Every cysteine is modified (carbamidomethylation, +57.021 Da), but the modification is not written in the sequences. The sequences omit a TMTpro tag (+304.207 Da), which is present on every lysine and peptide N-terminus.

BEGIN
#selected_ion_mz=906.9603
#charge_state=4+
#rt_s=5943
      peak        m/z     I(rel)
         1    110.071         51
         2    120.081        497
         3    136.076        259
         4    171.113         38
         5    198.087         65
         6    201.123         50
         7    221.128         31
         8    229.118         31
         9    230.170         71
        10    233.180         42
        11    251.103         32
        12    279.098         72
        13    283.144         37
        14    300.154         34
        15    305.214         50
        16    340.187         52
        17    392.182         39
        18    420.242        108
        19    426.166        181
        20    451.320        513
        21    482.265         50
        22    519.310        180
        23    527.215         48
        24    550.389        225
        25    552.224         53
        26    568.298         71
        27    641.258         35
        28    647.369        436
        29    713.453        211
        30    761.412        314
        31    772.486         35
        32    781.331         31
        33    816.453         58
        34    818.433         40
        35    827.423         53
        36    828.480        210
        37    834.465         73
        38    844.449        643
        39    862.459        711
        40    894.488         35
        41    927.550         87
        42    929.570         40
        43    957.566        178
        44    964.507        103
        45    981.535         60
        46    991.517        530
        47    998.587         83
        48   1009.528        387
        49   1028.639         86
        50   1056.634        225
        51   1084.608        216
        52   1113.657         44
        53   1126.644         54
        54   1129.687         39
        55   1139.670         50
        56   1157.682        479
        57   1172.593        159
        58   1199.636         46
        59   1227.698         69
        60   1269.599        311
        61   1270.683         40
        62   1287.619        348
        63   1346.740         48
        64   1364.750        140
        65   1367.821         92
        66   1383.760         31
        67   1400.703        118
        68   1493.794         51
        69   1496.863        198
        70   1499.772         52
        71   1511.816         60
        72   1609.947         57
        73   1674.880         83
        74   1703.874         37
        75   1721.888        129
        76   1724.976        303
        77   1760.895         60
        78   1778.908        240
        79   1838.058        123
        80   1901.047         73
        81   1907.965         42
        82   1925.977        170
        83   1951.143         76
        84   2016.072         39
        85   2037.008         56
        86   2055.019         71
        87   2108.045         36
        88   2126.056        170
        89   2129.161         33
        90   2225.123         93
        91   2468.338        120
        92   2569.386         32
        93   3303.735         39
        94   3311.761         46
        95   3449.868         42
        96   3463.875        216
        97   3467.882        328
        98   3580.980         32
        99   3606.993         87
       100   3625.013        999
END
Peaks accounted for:
mz,ion
110.07,immonium H
120.08,immonium F
136.08,immonium Y
171.11,VA internal
201.12,DI-CO internal
229.12,DI internal
251.10,YD-CO internal
279.10,YD internal
300.15,VAE internal
305.21,cleaved tag
392.18,YDI internal
420.24,b1
426.17,FYD internal
451.32,y1
519.31,b2
527.22,TFYD internal
550.39,y2
647.37,b3
713.45,y3
761.41,b4
828.48,y4
834.47,a5
844.45,b5-H2O
862.46,b5
927.55,y5
981.54,a6
991.52,b6-H2O
998.59,y6
1009.53,b6
1126.64,y7
1172.59,b7
1227.70,y8
1269.60,b8-H2O
1287.62,b8
1346.74,y9-H2O
1364.75,y9
1400.70,b9
1493.79,y10
1499.77,b10
1703.87,y12-H2O
1721.89,y12
1760.90,y13-H2O
1778.91,y13
1907.97,y14-H2O
1925.98,y14
2037.01,y15-H2O
2055.02,y15
2108.05,y16-H2O
2126.06,y16
2225.12,y17
Likeliest peptide: DVQNTFYDIVAEFGPMEHTQAVDYVK (almost certain)
PTMs: only the fixed ones; Formula: C152[13C]14H248N34[15N]4O50S; Precursor mass error: +0.5 ppm; Bonds covered: 24 of 25; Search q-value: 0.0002; Source protein: NADPH--cytochrome P450 reductase (Por, P00388); Protein positions: 639-664; Protein's organism: Rattus norvegicus

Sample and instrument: Organism of origin: Rattus norvegicus. Recorded for this sample: material: hippocampus; time: aged (70 weeks old at start); tmt mix: ethanol gavage and water gavage rats; fraction: 24. Digested with trypsin. Spectra were acquired on Q Exactive HF.